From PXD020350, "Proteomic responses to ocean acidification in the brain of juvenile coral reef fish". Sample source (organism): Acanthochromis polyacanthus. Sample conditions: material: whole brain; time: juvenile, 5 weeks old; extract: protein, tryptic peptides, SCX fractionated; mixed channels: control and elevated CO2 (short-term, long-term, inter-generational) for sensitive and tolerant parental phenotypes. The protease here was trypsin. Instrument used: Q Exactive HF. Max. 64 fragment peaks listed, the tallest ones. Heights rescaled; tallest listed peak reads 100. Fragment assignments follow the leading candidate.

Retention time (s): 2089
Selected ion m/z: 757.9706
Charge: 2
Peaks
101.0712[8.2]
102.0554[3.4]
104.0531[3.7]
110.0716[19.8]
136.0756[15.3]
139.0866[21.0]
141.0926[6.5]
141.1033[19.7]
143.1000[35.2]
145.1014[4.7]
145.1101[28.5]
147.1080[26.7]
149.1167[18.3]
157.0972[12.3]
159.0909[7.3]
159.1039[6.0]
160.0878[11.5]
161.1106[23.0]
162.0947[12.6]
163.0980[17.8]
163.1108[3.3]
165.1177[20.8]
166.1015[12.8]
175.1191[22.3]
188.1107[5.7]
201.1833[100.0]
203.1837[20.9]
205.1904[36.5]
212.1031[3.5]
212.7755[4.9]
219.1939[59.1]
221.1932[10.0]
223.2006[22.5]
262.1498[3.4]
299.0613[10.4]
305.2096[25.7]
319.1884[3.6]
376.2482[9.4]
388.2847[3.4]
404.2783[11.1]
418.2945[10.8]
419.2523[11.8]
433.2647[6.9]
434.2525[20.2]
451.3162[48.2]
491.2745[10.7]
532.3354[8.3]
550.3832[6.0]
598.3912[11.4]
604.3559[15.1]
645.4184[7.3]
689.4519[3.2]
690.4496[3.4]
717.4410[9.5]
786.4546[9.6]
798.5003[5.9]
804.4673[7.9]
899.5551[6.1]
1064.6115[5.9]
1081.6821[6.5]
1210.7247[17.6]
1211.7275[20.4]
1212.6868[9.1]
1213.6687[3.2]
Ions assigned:
451.3162  y1 +K(+304.21)
598.3912  y2 +F
798.5003  y4 +SI
1081.6821  y7 +GLL
434.2525  b1 +(+304.21)-E
491.2745  b2 +G
604.3559  b3 +L
717.4410  b4 +L
804.4673  b5 +S
1064.6115  b7 +IF
532.3354  y7-H2O^2
786.4546  b5-H2O
899.5551  b6-H2O
102.0554  immonium E
305.2096  intact tag
Best hit: (+304.21)-EGLLSIFK(+304.21)
Confidence in the match: 99%
Other possibilities: -
Molecular formula: C57[13C]14H119N15[15N]2O18
Error: -4.2 ppm
Matched intensity: 20%
Bond coverage: 7 of 7
Precursor neutral mass: 1513.927 Da
Stretches of unproven order: none